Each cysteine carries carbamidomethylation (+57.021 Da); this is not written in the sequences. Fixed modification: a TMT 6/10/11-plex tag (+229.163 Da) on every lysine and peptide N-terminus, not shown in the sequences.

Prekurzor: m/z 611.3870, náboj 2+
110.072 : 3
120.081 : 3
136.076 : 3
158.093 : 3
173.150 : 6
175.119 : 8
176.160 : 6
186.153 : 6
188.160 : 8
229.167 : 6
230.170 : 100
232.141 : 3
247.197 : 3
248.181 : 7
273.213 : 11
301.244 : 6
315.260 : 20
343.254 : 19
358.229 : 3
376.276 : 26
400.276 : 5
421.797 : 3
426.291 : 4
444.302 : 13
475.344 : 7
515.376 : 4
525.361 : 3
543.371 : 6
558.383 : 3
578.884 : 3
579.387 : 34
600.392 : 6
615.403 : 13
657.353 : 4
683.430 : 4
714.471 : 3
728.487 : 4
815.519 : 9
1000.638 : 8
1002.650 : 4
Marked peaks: {"230.17": "tag ion", "315.26": "a1", "343.25": "b1", "376.28": "y1", "426.29": "b2-H2O", "444.30": "b2", "475.34": "y2", "515.38": "a3", "525.36": "b3-H2O", "543.37": "b3", "558.38": "y3-CH4SO", "579.39": "parent-CH4SO 2+", "600.39": "b4", "615.40": "y4-CH4SO", "683.43": "b5-CH4SO", "714.47": "y5-CH4SO", "815.52": "y6-CH4SO"}
Assignment: ITVGM(+15.99)VK, 99%
PTMs: oxidation on M5
Elemental formula: C49[13C]8H102N10[15N]2O14S
Theoretical neutral mass: 1220.7568 Da
Error: +2.1 ppm
Intensity explained: 70%
Bond coverage: 6 of 6
Protein: ATP-dependent metalloprotease FtsH (EMIHUDRAFT_416950, R1BCR3)
Residues: 446-452
Observed mass: 1220.759 Da

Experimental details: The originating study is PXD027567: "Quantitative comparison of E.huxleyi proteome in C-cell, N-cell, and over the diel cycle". The sample under study is from Emiliania huxleyi. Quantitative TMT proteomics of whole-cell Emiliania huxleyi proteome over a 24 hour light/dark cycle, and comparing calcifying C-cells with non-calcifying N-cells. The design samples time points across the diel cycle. The digestion used trypsin. The fragmentation method was HCD, and the measurements were made on Q Exactive HF.